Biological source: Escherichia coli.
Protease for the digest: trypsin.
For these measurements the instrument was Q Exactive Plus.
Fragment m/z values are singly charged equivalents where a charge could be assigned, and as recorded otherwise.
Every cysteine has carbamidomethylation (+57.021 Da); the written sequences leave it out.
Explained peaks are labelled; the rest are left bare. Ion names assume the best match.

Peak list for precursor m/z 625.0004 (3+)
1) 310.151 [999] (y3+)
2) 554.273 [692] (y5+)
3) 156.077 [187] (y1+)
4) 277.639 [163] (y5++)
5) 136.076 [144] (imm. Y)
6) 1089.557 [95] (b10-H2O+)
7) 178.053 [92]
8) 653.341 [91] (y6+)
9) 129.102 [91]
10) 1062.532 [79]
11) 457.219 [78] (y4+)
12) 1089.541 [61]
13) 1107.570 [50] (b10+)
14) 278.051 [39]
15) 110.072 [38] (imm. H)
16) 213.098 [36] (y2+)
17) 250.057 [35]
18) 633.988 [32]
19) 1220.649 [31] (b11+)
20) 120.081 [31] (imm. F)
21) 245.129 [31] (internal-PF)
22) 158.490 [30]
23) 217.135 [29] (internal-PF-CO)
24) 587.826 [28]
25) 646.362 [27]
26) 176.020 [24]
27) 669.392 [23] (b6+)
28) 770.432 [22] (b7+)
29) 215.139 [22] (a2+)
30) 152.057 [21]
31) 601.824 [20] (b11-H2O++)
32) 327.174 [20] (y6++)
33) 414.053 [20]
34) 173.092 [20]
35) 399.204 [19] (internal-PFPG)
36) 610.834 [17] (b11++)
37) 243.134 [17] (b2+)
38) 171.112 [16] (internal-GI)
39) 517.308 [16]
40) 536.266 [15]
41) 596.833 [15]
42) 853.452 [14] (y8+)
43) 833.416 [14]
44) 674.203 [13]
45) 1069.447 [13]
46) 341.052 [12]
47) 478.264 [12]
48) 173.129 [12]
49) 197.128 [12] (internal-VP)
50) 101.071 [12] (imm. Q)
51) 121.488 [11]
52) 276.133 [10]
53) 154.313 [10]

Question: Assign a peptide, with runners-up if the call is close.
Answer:
1. LEKQGITSYSLVPFPGH, very strong

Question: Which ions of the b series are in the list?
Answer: b2, b6, b7, b10 and b11.